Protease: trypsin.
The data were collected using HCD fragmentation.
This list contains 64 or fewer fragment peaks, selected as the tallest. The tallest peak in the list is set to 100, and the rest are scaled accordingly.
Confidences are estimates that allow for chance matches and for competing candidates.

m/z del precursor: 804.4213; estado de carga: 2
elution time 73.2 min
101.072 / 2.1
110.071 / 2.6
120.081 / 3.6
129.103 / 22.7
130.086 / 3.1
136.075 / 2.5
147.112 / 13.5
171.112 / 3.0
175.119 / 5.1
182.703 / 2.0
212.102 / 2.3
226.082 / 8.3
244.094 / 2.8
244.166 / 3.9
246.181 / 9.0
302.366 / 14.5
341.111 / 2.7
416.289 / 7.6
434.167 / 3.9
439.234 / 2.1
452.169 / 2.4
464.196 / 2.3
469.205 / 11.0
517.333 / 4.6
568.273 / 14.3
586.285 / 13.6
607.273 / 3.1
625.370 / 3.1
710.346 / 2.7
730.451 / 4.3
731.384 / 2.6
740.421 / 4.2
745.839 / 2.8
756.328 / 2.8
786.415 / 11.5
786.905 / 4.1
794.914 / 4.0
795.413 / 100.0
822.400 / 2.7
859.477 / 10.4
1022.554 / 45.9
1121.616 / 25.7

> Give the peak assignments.
147.11	y1
246.18	y2
416.29	y4
517.33	y5
730.45	y7
859.48	y8
1022.55	y9
1121.62	y10
625.37	y11++
244.09	b2
586.29	b5
129.10	y1-H2O
130.09	y1-NH3
731.38	y13-NH3++
226.08	b2-H2O
341.11	b3-H2O
469.21	b4-H2O
568.27	b5-H2O
795.41	parent-H2O++
171.11	internal GL
136.08	imm. Y

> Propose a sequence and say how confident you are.
1. [Acetyl]-SNDKVYENVTGLVK, strong, 90%

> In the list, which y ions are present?
y1, y2, y4, y5, y7, y8, y9, y10 and y11.

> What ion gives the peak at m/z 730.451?
m/z 730.451 is due to y7, that is, the last 7 residues (NVTGLVK), charge 1+.

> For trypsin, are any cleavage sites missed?
The count is 1, after K4.